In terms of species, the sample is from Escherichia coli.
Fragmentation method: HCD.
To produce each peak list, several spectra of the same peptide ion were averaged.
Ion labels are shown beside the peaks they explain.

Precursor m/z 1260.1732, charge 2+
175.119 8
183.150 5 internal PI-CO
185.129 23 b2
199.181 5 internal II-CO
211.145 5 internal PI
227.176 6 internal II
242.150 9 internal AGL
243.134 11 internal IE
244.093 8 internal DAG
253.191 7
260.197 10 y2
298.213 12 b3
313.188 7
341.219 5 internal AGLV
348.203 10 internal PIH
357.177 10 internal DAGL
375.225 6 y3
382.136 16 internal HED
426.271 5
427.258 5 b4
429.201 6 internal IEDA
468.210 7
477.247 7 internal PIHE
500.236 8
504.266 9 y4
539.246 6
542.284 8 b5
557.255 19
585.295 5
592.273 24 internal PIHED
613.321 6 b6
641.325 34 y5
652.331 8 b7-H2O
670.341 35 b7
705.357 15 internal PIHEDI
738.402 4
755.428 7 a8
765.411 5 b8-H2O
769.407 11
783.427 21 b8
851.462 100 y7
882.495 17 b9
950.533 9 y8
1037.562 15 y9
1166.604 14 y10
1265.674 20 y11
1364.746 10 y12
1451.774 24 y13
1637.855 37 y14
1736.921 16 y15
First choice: AIIEDAGLVWSVVESVPIHEDIK
Probability: 99%
Runners-up: none
Formula: C115H183N27O36
From protein: Mannonate dehydratase (uxuA, P24215)
Taxon: Escherichia coli
Residues whose order the peaks leave open: A1-I2, P17-I18, I22-K23